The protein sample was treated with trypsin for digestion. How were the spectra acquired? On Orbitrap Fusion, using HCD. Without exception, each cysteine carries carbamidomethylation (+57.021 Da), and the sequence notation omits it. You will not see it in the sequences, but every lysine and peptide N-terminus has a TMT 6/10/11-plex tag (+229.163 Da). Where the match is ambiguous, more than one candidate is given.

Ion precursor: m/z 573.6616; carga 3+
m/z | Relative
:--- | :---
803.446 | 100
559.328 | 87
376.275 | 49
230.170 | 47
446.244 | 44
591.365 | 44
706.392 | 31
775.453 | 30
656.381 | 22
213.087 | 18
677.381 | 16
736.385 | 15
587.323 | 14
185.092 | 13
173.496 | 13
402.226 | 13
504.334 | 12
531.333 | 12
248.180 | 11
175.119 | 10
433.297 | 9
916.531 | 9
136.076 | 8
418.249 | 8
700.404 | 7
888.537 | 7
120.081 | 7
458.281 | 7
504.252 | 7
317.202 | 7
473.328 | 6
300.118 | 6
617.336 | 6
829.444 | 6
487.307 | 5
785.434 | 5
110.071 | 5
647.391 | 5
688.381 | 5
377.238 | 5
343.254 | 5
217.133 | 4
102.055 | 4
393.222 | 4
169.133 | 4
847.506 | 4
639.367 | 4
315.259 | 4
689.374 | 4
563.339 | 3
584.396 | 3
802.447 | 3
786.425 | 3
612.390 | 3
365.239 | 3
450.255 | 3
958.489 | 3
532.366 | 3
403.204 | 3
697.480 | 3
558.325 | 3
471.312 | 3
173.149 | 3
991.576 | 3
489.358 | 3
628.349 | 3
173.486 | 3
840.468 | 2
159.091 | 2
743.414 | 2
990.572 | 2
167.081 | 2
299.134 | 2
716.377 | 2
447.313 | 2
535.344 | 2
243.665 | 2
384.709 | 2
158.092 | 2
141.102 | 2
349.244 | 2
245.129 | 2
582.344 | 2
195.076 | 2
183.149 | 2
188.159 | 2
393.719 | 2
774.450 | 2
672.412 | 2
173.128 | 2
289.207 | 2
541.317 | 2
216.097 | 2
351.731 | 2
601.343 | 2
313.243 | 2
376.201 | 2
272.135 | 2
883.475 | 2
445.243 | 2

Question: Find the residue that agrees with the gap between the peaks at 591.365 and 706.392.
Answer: The observed gap, 115.027, agrees with the residue mass of aspartate (D), 115.027.

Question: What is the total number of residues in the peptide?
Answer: Residues: 11.

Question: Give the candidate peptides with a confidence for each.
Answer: SELPFLPDSQK (99%)

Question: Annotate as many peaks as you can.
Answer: 102.055 E immonium, 120.081 F immonium, 185.092 int(PD-CO), 213.087 int(PD), 216.097 int(SQ), 217.133 int(PF-CO), 230.170 cleaved tag, 245.129 int(PF), 289.207 a1, 300.118 int(PDS), 317.202 b1, 376.275 y1, 393.222 y5-H2O(2+), 402.226 y5(2+), 418.249 a2, 446.244 b2, 450.255 y6-NH3(2+), 487.307 y2-NH3, 504.334 y2, 531.333 a3, 541.317 b3-H2O, 559.328 b3, 591.365 y3, 656.381 b4, 688.381 y4-H2O, 706.392 y4, 775.453 a5, 785.434 b5-H2O, 786.425 y5-NH3, 803.446 b5, 888.537 a6, 916.531 b6
Likely co-fragmented peptide: IDELEEM(ox)LTNNR [z=3] - 175.119 y1, 403.204 y3, 458.281 b2, 504.252 y4, 587.323 b3, 617.336 y5, 700.404 b4, 829.444 b5, 958.489 b6